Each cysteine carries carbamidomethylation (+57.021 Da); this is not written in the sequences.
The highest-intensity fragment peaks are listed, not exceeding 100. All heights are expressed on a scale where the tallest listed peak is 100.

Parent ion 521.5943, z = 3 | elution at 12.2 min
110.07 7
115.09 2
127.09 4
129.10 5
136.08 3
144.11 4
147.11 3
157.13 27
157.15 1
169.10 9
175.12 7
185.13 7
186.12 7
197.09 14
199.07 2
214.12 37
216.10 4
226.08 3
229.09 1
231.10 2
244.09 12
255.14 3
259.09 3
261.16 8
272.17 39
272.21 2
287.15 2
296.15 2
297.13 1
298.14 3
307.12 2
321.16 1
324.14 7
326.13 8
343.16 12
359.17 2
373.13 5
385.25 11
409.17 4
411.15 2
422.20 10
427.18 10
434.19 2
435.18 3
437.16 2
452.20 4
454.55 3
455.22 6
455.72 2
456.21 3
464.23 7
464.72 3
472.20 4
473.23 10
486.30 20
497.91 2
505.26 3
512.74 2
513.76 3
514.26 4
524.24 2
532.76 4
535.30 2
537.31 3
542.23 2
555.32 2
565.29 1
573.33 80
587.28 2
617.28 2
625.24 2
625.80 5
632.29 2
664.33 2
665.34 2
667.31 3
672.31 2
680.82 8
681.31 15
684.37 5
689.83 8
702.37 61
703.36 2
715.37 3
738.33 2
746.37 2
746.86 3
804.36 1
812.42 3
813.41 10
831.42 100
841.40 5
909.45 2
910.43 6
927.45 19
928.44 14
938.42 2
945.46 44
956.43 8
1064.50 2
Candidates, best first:
1. ALQWHPDKNPDNK (99%)
Mods: none
Monoisotopic mass: 1561.7637 Da
Precursor error: -1.7 ppm
Bonds covered: 10 of 12
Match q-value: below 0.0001
Species: Homo sapiens
Matched peaks: 110.07 immonium H, 129.10 y1-18, 147.11 y1, 157.13 a2, 185.13 b2, 261.16 y2, 455.22 y4-18, 455.72 y8-17(2+), 456.21 y4-17, 464.23 y8(2+), 473.23 y4, 497.91 y12(3+), 524.24 y9-17(2+), 532.76 y9(2+), 587.28 y5, 617.28 y10-17(2+), 625.80 y10(2+), 680.82 y11-18(2+), 681.31 y11-17(2+), 689.83 y11(2+), 715.37 y6, 746.37 y12(2+), 746.86 y12(2+)+i, 909.45 y8-18, 910.43 y8-17, 927.45 y8, 1064.50 y9

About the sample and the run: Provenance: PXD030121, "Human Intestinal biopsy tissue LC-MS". Source organism: Homo sapiens. Experimental condition: material: colon biopsy tissue; clinical group: severe ulcerative colitis; treatment: none (no infliximab history). Digestion enzyme: trypsin. Precursors were fragmented using HCD; instrument: Orbitrap Exploris 480.